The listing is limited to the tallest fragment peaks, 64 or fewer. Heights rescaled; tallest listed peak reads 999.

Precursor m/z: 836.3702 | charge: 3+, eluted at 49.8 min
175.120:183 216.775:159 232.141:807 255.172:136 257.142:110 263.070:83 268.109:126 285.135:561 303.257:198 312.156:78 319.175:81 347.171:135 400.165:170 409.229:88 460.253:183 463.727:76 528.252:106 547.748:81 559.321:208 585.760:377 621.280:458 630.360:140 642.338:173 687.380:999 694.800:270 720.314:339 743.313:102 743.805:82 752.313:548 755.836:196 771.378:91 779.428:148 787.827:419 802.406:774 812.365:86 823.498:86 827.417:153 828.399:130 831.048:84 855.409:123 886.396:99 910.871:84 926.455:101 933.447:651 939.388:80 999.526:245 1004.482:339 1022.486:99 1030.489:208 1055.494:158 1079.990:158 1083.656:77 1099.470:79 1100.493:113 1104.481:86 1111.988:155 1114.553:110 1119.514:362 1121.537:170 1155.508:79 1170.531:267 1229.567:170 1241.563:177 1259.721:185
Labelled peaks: 175.12 is y1 | 232.14 is y2 | 347.17 is y3 | 460.25 is y4 | 559.32 is y5 | 630.36 is y6 | 687.38 is y7 | 802.41 is y8 | 933.45 is y9 | 1004.48 is y10 | 1119.51 is y11 | 1111.99 is y20 2+ | 285.14 is b2 | 400.17 is b3 | 855.41 is b6 | 926.46 is b7 | 463.73 is b7 2+ | 1055.49 is b8 | 528.25 is b8 2+ | 1170.53 is b9 | 585.76 is b9 2+ | 1241.56 is b10 | 621.28 is b10 2+ | 694.80 is b11 2+ | 752.31 is b12 2+ | 787.83 is b13 2+ | 910.87 is b15 2+ | 939.39 is b16 2+ | 1079.99 is y20-CH4SO 2+ | 743.31 is b12-H2O 2+ | 743.81 is b12-NH3 2+ | 257.14 is a2 | 827.42 is a6 | 263.07 is internal-M[Oxidation]D
Top candidate: FHDK[Propionyl]RDAEDAM[Oxidation]DAMDGAVLDGR
Assignment confidence: 0.90
PTMs: propionylation on K4 and oxidation on M11 | Residues whose order the peaks leave open: F1-H2, K4-D6

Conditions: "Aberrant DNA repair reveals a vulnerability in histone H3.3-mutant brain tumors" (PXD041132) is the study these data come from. Sample species: Homo sapiens. The study asks how pediatric glioma histone H3.3 mutations (K27M, G34R, G34V) affect histone modifications alongside aberrant DNA repair. U2OS cells expressing SNAP-tagged wild-type or mutant H3.3 were extracted, and histone bands were profiled for post-translational modifications by label-free LC-MS/MS, with solvent blanks included. Experimental condition: strain: U2OS; material: cells (histone gel bands from total extract). Cleavage enzyme: trypsin. Setup: Q Exactive HF, HCD.